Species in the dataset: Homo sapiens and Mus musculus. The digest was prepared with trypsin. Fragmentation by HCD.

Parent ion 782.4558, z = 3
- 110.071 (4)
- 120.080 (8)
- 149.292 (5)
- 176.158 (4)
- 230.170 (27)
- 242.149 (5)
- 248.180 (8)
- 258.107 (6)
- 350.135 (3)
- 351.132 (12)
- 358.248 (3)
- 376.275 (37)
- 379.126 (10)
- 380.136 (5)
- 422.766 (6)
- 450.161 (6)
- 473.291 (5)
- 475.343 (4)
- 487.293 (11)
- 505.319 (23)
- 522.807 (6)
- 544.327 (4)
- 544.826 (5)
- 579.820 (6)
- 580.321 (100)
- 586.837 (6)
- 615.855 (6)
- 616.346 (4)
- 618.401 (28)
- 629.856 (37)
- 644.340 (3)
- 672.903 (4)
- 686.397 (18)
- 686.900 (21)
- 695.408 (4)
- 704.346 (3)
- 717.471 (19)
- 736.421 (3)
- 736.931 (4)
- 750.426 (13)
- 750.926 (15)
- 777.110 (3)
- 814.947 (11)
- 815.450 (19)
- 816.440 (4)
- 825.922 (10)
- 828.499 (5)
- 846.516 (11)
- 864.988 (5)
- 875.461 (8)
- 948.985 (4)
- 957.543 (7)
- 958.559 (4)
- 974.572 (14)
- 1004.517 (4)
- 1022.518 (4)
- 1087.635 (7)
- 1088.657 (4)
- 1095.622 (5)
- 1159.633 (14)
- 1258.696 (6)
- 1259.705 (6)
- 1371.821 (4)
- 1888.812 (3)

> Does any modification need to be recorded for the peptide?
Yes; a TMT 6/10/11-plex tag on the N-terminus, a TMT 6/10/11-plex tag on K1 and a TMT 6/10/11-plex tag on K14.

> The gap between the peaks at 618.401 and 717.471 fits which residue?
The spacing of 99.070 matches valine (V), whose residue mass is 99.068.

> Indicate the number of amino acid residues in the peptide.
Its length is 14 residues.

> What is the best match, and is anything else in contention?
[TMT6plex]-K[TMT6plex]QEEADVIQEVLEK[TMT6plex]
Certainty: 99%

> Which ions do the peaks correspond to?
376.275 → y1
505.319 → y2
618.401 → y3
717.471 → y4
846.516 → y5
974.572 → y6
544.327 → y7^2
686.900 → y10^2
358.248 → b2^2
422.766 → b3^2
487.293 → b4^2
522.807 → b5^2
1159.633 → b6
580.321 → b6^2
1258.696 → b7
629.856 → b7^2
686.397 → b8^2
750.426 → b9^2
814.947 → b10^2
828.499 → y5-H2O
957.543 → y6-NH3
242.149 → internal-IQ
258.107 → internal-QE
230.170 → intact tag
544.826 → y7^2 M+1
750.926 → b9^2 M+1
815.450 → b10^2 M+1
1259.705 → b7 M+1

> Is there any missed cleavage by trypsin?
1: after K1.

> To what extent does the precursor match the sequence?
Calculated m/z: 782.4559; error: -0.1 ppm.

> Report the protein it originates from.
Midasin (Mdn1, A2ANY6, Mus musculus), residues 1308 to 1321.